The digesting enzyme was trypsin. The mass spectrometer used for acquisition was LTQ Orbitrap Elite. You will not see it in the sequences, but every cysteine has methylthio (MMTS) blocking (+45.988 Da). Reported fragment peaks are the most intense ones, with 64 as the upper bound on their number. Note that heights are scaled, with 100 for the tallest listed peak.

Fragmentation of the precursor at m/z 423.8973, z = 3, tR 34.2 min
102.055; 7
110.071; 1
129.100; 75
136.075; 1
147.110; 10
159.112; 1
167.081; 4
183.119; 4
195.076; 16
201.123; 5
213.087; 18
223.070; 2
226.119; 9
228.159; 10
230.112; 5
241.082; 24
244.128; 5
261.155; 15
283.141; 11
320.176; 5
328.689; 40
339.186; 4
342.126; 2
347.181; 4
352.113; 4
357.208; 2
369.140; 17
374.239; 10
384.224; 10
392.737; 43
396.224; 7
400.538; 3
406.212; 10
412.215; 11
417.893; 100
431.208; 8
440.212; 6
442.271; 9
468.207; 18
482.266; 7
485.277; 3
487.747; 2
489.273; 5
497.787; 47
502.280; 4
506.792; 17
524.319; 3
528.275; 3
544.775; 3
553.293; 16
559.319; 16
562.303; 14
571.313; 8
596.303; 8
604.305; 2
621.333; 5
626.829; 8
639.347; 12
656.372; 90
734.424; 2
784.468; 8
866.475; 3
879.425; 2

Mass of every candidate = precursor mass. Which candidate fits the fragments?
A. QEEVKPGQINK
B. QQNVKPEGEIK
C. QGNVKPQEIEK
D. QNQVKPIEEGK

A; QEEVKPGQINK. The b and y ion matches total 11 for A, 2 for B, 2 for C and 2 for D.

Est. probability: 99%
Peak identities: imm. E = 102.055; y1 = 147.110; a2 = 230.112; b2-17 = 241.082; y2-17 = 244.128; y2 = 261.155; internal PGQ = 283.141; y6-17^2 = 320.176; y6^2 = 328.689; b6-18^2 = 347.181; b3-18 = 369.140; y3 = 374.239; y7-17^2 = 384.224; y7^2 = 392.737; internal PGQI = 396.224; precursor-18^3 = 417.893; b8-17^2 = 440.212; y8^2 = 442.271; b4-18 = 468.207; y9-18^2 = 497.787; y9^2 = 506.792; y5 = 559.319; y10-18^2 = 562.303; y10^2 = 571.313; b5-18 = 596.303; y6-17 = 639.347; y6 = 656.372; y7 = 784.468; b8-17 = 879.425